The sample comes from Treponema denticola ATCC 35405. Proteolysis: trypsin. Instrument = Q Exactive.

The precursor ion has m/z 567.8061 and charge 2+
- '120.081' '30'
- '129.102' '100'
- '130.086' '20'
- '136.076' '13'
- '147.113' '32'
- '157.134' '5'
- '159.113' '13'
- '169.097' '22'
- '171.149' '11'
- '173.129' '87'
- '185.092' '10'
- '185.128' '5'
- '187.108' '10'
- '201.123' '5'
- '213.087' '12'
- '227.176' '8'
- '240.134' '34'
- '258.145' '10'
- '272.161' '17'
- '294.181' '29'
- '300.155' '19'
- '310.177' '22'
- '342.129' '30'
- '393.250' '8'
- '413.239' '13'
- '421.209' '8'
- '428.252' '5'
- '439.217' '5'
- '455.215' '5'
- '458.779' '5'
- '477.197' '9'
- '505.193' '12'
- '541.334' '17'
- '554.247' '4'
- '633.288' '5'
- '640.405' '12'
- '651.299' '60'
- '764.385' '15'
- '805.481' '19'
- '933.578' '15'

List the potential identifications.
VSALLPDEYK
Certainty: near certain, 99%

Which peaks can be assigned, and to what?
147.113 = y1, 310.177 = y2, 439.217 = y3, 554.247 = y4, 651.299 = y5, 764.385 = y6, 187.108 = b2, 258.145 = b3, 129.102 = y1-H2O, 130.086 = y1-NH3, 421.209 = y3-H2O, 633.288 = y5-H2O, 169.097 = b2-H2O, 240.134 = b3-H2O, 159.113 = a2, 272.161 = internal-SAL, 342.129 = internal-PDE, 455.215 = internal-LPDE, 505.193 = internal-PDEY, 136.076 = imm Y